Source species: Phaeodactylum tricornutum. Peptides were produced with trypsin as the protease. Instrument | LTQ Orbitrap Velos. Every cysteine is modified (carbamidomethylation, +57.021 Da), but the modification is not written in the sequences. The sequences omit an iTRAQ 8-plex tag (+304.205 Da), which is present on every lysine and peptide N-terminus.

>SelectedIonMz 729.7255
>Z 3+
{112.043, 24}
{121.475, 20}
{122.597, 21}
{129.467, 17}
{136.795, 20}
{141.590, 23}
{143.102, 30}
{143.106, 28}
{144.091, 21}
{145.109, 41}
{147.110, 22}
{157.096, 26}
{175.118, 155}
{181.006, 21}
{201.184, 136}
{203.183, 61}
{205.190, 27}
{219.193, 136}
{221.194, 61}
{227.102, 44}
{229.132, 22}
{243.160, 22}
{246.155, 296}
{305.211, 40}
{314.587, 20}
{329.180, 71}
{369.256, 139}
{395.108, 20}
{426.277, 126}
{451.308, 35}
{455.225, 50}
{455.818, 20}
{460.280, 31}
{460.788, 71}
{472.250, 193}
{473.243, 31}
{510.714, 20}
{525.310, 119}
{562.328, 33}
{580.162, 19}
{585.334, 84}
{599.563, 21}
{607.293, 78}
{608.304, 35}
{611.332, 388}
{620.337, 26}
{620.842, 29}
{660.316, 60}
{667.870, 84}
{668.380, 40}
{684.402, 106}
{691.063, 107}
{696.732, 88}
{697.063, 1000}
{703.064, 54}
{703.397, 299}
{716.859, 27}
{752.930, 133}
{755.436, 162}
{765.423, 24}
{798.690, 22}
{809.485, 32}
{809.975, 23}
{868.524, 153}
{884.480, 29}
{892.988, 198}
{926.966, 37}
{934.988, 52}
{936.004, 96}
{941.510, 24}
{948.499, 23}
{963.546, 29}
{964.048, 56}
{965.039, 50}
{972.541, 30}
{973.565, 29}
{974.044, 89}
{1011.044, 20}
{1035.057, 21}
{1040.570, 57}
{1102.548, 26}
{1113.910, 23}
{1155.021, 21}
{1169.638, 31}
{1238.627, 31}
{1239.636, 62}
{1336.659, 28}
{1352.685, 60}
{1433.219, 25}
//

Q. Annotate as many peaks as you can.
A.
ion	m/z
y1 +R	175.12
y2 +A	246.16
y4 +PE	472.25
y5 +I	585.33
y6 +V	684.40
y7 +A	755.44
y8 +I	868.52
y10 +GD	1040.57
b1^2 +K	369.26
b2^2 +N	426.28
b6^2	660.32
b7^2 +I	716.86
y2-17	229.13
y4-17	455.23
y12-98	1238.63
y13-98	1352.69
b3-98^2	460.79
b4-98^2	525.31
b6-98^2	611.33
b7-98^2	667.87
b8-98^2	703.40
b9-98^2	752.93
prec-98^3	697.06
internal PE	227.10
intact tag	305.21

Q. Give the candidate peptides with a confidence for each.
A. KNS[+79.9663]EGDIAVIPEAR
Certainty: 99%

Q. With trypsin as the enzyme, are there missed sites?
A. Missed cleavages: 1; C-terminal to K1.

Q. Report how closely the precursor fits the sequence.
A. From the calculated m/z, 729.7259, an error of -0.5 ppm follows.

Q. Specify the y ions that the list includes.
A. y1, y2, y4, y5, y6, y7, y8 and y10.